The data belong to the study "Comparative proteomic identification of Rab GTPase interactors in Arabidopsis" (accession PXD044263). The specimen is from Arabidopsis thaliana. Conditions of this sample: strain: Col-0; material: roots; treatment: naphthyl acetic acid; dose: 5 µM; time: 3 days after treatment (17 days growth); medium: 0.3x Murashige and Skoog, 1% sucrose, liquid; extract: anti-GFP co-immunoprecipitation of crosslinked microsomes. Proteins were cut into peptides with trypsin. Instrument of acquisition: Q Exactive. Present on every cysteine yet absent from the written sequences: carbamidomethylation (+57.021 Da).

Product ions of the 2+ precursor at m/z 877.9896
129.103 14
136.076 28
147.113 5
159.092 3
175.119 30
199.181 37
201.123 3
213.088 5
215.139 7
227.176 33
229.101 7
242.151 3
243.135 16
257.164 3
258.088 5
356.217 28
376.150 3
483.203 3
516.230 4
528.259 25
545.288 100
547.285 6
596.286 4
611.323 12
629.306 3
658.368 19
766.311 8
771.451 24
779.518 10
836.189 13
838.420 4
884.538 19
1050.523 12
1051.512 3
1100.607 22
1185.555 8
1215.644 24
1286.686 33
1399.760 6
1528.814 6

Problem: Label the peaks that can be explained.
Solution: y1 at 175.119, y4 at 545.288, y5 at 658.368, y6 at 771.451, y7 at 884.538, y9 at 1100.607, y10 at 1215.644, y11 at 1286.686, y12 at 1399.760, y13 at 1528.814, b2 at 227.176, b3 at 356.217, y4-NH3 at 528.259, a2 at 199.181, IE-CO internal at 215.139, IE internal at 243.135, PC internal at 258.088

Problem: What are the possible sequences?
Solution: IIEIADSELLIPCIR
Match confidence: 0.99

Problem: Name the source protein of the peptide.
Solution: Armadillo repeat only 2 (ARO2, Q9FKW5), residues 490 to 504 (shared; other genes: 2).

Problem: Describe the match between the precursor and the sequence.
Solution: Error -0.1 ppm vs. calculated m/z 877.9897.

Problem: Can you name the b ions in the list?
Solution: b2 and b3.